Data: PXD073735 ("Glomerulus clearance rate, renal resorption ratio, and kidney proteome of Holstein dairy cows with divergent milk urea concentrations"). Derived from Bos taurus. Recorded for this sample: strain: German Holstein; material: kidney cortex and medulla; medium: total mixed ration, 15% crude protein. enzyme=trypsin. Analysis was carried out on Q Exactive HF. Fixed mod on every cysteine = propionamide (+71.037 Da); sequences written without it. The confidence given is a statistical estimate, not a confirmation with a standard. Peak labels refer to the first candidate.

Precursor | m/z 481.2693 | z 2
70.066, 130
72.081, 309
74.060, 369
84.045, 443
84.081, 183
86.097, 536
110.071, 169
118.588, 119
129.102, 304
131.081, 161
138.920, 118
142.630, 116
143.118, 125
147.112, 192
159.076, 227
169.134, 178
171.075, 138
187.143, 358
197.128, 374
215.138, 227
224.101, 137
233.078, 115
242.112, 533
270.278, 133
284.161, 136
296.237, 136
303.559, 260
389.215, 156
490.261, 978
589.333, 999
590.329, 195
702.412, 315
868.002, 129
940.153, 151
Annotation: 147.11 (y1 +K), 389.22 (y3 +NQ), 490.26 (y4 +T), 589.33 (y5 +V), 702.41 (y6 +L), 159.08 (b2 +AS), 129.10 (y1-H2O), 242.11 (b3-H2O), 131.08 (a2), 187.14 (internal-TL-CO), 197.13 (internal-TL-H2O), 215.14 (internal-TL), 72.08 (imm(V)), 74.06 (imm(T)), 84.05 (imm(Q-NH3)), 84.08 (imm(K-NH3)), 86.10 (imm(L/I))
Possible peptides:
  ASTLVTNQK, 0.99
Modifications: none; Elemental formula: C40H72N12O15; Calculated mass: 960.5240 Da; Intensity explained: 73%; Backbone bonds with an ion: 6 of 8; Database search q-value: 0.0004; Precursor neutral mass: 960.524 Da